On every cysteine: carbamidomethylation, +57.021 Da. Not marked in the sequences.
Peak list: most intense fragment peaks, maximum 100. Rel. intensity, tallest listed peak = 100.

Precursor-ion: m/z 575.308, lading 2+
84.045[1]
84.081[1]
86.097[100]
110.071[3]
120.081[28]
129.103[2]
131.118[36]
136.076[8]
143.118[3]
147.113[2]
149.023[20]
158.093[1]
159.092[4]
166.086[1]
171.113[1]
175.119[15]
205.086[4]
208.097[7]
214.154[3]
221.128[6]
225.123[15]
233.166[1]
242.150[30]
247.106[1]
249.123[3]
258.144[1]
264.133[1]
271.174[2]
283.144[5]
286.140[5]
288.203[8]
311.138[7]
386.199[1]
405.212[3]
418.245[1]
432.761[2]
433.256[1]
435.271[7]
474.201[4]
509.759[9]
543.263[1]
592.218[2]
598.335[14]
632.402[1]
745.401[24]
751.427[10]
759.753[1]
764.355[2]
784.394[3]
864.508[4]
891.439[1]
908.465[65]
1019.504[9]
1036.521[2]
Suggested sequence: LQYFYFLR
Chance of being right: 99%
Modifications: none | Monoisotopic mass: 1148.6019 Da | Share of listed intensity explained: 72% | Bonds covered: 7 of 7 | Source protein: Nuclear pore complex protein Nup93 (NUP93, Q8N1F7) | Position in protein: 548-555 | Protein's organism: Homo sapiens | Order not shown by the fragments: none
Fragment matches: {"y1": 175.119, "y2": 288.203, "y3": 435.271, "y4": 598.335, "y5": 745.401, "y6": 908.465, "y7": 1036.521, "b2": 242.150, "b3": 405.212, "y1-17": 158.093, "y2-17": 271.174, "y3-17": 418.245, "y6-17": 891.439, "y7-17": 1019.504, "b2-17": 225.123, "a2": 214.154, "internal YF-28": 283.144, "internal YF": 311.138, "internal YFY": 474.201, "imm Q-17": 84.045, "imm L/I": 86.097, "imm F": 120.081, "imm Y": 136.076}

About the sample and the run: In terms of species, the sample is from Homo sapiens. Experimental condition: run type: fraction series; strain: Hep3B; material: cells; health: hepatocellular carcinoma; method: Q Exactive, data-dependent LC-MS/MS; fraction: fraction 20. The fragments were produced by HCD.